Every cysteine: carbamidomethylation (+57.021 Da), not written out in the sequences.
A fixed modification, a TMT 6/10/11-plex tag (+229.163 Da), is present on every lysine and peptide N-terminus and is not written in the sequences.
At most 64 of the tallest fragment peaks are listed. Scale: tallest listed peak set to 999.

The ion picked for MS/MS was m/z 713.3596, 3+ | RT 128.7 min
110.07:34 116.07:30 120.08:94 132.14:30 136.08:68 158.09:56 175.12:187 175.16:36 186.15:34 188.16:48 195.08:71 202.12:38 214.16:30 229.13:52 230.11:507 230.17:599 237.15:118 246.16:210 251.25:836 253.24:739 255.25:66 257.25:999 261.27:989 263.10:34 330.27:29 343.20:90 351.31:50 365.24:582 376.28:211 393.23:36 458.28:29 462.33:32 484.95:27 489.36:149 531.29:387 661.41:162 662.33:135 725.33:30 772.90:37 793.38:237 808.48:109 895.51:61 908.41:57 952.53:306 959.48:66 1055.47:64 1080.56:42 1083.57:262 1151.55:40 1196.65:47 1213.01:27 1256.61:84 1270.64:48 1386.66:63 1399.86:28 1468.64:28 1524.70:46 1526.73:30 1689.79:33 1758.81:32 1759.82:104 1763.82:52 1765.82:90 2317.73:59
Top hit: YM(+15.99)ADKFDFDVGEAR - 99%
Chemical formula: C90[13C]8H146N20[15N]2O29S | Mass error: +0.6 ppm | Matched intensity: 28% | Bond coverage: 7 of 13 | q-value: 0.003 | Species: Mytilus galloprovincialis | Measured neutral mass: 2137.057 Da | Residues whose order the peaks leave open: M2-K5, F8-D9, V10-E12
Matched peaks: 230.17 -> tag ion | 365.24 -> a1 | 531.29 -> y5 | 793.38 -> y7 | 246.16 -> y2 | 175.12 -> y1 | 662.33 -> b4-CH4SO | 120.08 -> F immonium | 136.08 -> Y immonium | 1055.47 -> y9 | 908.41 -> y8 | 158.09 -> y1-NH3 | 229.13 -> y2-NH3 | 393.23 -> b1

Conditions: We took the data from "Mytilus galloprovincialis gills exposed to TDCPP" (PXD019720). The sample derives from Mytilus galloprovincialis. Experimental condition: run type: fraction series; material: gills; mixed conditions: control, solvent control (acetone) and TDCPP 10 µg/L at 7 and 28 days; extract: high pH reversed-phase peptide fraction; fraction: fraction 4. The protein sample was treated with trypsin for digestion. Acquisition was done on LTQ Orbitrap Elite.